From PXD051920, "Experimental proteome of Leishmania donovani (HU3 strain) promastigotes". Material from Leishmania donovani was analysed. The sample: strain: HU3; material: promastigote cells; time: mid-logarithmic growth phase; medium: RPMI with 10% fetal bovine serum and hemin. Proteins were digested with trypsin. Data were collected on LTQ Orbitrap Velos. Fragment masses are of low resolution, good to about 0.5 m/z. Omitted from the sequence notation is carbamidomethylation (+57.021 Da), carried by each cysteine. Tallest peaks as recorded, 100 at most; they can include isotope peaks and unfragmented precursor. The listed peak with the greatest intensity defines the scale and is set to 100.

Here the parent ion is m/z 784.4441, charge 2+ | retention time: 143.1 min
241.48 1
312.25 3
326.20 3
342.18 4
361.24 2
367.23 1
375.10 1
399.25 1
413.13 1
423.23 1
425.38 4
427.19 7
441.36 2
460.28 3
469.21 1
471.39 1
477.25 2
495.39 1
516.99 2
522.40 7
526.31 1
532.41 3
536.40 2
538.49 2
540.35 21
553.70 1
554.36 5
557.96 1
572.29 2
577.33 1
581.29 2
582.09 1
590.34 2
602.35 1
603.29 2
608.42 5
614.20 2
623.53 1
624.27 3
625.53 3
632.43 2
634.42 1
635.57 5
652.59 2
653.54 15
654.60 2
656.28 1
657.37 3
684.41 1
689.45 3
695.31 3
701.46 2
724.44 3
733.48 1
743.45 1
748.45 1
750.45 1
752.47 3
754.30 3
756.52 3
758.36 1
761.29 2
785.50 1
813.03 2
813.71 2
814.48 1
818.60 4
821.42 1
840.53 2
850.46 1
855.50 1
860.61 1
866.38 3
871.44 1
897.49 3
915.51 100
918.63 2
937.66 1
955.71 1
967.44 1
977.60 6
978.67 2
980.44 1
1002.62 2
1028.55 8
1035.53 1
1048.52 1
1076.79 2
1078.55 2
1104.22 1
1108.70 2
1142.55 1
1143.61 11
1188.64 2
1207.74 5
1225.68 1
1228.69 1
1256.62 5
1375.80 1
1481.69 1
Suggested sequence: VVLLDIPEGTAVGER (prob. 99%)
Molecular formula: C69H118N18O23; Calculated monoisotopic mass: 1566.8617 Da; Error: +7.6 ppm; Explained intensity: 57%; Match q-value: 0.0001; Residues whose order the peaks leave open: V1-L3, P7-E8, T10-A11, G13-R15
Matched peaks:
m/z 312.25: b3+
m/z 361.24: y3+
m/z 425.38: b4+
m/z 460.28: y4+
m/z 522.40: b5-H2O+
m/z 540.35: b5+
m/z 625.53: a6+
m/z 632.43: y6+
m/z 635.57: b6-H2O+
m/z 653.54: b6+
m/z 654.60: b6+ 13C
m/z 689.45: y7+
m/z 897.49: y9-H2O+
m/z 915.51: y9+
m/z 918.63: b9-H2O+
m/z 1028.55: y10+
m/z 1143.61: y11+
m/z 1207.74: b12+
m/z 1256.62: y12+